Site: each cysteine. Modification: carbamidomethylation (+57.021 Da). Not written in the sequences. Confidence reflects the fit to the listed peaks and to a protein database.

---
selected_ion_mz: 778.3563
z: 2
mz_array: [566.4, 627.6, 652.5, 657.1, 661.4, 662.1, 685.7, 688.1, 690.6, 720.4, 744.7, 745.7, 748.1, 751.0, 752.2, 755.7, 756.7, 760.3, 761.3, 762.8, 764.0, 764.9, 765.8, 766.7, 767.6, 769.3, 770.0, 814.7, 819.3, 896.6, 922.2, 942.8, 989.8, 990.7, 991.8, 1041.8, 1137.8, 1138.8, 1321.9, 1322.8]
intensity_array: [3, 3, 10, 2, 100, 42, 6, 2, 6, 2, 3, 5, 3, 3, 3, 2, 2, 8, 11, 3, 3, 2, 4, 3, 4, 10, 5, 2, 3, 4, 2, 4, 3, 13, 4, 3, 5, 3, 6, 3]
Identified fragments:
- y12++, 661.4
- y9+, 990.7
- y12-H2O++, 652.5
- prec-H2O++, 769.3
- y12+, 1321.9
- y6+, 690.6
- y10+, 1137.8
- y9+ iso1, 991.8
- y10+ iso1, 1138.8
- y12+ iso1, 1322.8
- b5+, 566.4
- b7-NH3+, 720.4
Plausible peptides: {"SFPSFGNEGSLEER": 0.90}
Chemical formula: C67H98N18O25
Calculated monoisotopic mass: 1554.6951 Da
Precursor mass error: +1.9 ppm
Explained intensity: 54%
Backbone bonds with an ion: 4 of 13
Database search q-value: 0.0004
Precursor neutral mass: 1554.698 Da
Order taken from the database: S1-F2, P3-S4, G6-E8, G9-R14

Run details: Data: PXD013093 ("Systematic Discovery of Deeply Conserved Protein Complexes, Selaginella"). Organism(s): Selaginella moellendorffii. Sample details: run type: fraction series; material: green tissue; extract: native protein extract, size exclusion chromatography; fraction: SEC fraction 30. The protease here was trypsin. Data acquired on Orbitrap Fusion Lumos. Fragments were measured at unit resolution, so match them within 0.5 m/z.